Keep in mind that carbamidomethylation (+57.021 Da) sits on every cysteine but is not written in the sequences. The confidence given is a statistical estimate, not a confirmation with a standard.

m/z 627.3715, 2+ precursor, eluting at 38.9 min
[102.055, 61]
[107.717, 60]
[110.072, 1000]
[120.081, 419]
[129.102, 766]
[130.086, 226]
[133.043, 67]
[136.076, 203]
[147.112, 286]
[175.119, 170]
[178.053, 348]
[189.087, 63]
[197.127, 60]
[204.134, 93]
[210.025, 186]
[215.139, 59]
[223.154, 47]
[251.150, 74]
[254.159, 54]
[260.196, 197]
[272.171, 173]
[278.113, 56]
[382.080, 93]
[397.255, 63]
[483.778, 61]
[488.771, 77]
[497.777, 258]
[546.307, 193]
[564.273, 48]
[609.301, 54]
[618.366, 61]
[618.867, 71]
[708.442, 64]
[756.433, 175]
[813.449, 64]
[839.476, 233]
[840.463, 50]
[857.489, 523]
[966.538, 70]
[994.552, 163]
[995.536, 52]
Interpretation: RLFQ(deam)PLTHLK (prob. 95%)
Mods: deamidation on Q4
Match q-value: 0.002
Source protein: Carboxypeptidase N subunit 2 (CPN2, P22792)
Position in protein: 163-172
Observed mass: 1252.728 Da
Order not shown by the fragments: R1-Q4, P5-L6
Fragment matches:
[102.055, 61] (none)
[107.717, 60] (none)
[110.072, 1000] (imm. H)
[120.081, 419] (imm. F)
[129.102, 766] (y1-18)
[130.086, 226] (y1-17)
[133.043, 67] (none)
[136.076, 203] (none)
[147.112, 286] (y1)
[175.119, 170] (none)
[178.053, 348] (none)
[189.087, 63] (none)
[197.127, 60] (int LT-18)
[204.134, 93] (none)
[210.025, 186] (none)
[215.139, 59] (int LT)
[223.154, 47] (int HL-28)
[251.150, 74] (int HL)
[254.159, 54] (none)
[260.196, 197] (y2)
[272.171, 173] (none)
[278.113, 56] (none)
[382.080, 93] (none)
[397.255, 63] (y3)
[483.778, 61] (y8-18^2)
[488.771, 77] (b8-18^2)
[497.777, 258] (b8^2)
[546.307, 193] (b4)
[564.273, 48] (none)
[609.301, 54] (none)
[618.366, 61] (p-18^2)
[618.867, 71] (p-17^2)
[708.442, 64] (y6)
[756.433, 175] (b6)
[813.449, 64] (none)
[839.476, 233] (b7-18)
[840.463, 50] (b7-17)
[857.489, 523] (b7)
[966.538, 70] (y8-18)
[994.552, 163] (b8)
[995.536, 52] (none)

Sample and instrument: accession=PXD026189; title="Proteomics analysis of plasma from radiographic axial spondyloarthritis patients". Organism(s): Homo sapiens. Sample conditions: material: depleted plasma; treatment: adalimumab; clinical group: axial spondyloarthritis, responder. Protease used: trypsin. For these measurements the instrument was Q Exactive HF.